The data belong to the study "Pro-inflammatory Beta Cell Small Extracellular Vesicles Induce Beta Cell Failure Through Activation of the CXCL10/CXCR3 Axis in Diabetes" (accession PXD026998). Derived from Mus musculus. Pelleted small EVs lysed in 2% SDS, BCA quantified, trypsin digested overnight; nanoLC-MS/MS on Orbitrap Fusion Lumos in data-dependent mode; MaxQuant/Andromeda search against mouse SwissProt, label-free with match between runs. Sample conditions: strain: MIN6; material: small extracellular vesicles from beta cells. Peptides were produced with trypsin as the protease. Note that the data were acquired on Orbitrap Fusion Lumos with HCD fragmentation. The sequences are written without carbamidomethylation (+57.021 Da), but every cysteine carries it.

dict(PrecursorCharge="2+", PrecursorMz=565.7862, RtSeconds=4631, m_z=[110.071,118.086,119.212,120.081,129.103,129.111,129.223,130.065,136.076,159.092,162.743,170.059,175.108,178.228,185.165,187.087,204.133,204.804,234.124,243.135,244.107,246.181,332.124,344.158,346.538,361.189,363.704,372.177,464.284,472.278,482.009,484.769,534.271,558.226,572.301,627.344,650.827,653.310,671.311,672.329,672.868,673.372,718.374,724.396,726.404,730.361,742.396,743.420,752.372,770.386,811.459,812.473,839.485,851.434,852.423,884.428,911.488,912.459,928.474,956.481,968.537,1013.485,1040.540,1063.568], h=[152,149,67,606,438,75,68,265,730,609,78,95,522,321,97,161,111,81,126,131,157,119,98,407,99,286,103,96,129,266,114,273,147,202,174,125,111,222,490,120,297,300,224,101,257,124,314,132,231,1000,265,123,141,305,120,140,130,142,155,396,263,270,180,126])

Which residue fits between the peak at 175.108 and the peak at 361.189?
The match is tryptophan (W): gap 186.081, residue mass 186.079.

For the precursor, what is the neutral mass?
1129.558 Da, which is the difference m/z − 1.00728 multiplied by 2.

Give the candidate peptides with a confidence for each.
EGAHYLVWGV
Probability correct: 99%

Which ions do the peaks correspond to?
imm(H) 110.07; y(1) 118.09; imm(Y) 136.08; imm(W) 159.09; y(2) 175.11; y(3) 361.19; b(5) 558.23; b(6)-18 653.31; b(6) 671.31; b(7)-18 752.37; b(7) 770.39; b(9) 1013.49

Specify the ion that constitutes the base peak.
m/z 770.386 is identified as b(7), representing the first 7 residues (EGAHYLV), charge 1+.

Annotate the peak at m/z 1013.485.
Identity of m/z 1013.485: b(9) - the first 9 residues (EGAHYLVWG), charge 1+.